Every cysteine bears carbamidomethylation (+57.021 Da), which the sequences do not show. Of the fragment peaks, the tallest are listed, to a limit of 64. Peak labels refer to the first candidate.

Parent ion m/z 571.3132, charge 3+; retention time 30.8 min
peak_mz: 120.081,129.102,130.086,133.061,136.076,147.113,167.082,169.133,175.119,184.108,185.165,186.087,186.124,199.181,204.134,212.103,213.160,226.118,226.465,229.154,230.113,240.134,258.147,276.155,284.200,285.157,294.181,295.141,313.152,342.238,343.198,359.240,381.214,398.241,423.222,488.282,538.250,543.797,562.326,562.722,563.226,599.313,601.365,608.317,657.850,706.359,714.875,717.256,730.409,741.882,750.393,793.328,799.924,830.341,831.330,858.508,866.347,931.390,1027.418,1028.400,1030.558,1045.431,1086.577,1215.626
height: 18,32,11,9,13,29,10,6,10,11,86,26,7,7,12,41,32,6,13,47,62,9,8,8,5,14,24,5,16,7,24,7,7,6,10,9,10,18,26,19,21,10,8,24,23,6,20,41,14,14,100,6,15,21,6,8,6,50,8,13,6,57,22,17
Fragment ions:
- 175.119: y1+
- 359.240: y3+
- 488.282: y4+
- 601.365: y5+
- 730.409: y6+
- 858.508: y7+
- 543.797: y10++
- 1215.626: y11+
- 608.317: y11++
- 657.850: y12++
- 714.875: y13++
- 750.393: y14++
- 799.924: y15++
- 213.160: b2+
- 284.200: b3+
- 398.241: b4+
- 599.313: y11-H2O++
- 706.359: y13-NH3++
- 741.882: y14-NH3++
- 381.214: b4-NH3+
- 185.165: a2+
- 285.157: internal VAN
Sequence: LVANVEGGNKELEALR, confident, 99%
Mods: none
Molecular formula: C73H126N22O25
Theoretical neutral mass: 1710.9264 Da
Precursor mass error: -5.1 ppm
Matched intensity: 37%
Cleavages seen: 12 of 15
Neutral mass: 1710.918 Da
Residues the ladder does not order: G7-N9, A14-L15

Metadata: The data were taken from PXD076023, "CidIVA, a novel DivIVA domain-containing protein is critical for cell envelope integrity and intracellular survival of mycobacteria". FLAG immunoprecipitation from cell lysates; reduction with TCEP, alkylation with iodoacetamide, trypsin digestion 16 h at 37 °C, C18 cleanup; LC-MS/MS on Orbitrap, Proteome Discoverer results. Conditions of this sample: organism: Mycobacterium smegmatis; material: cell lysate immunoprecipitate; treatment: anti-FLAG pull-down; time: 12 h growth. Cleavage enzyme: trypsin. The instrument in this experiment was orbitrap; ions were fragmented by HCD.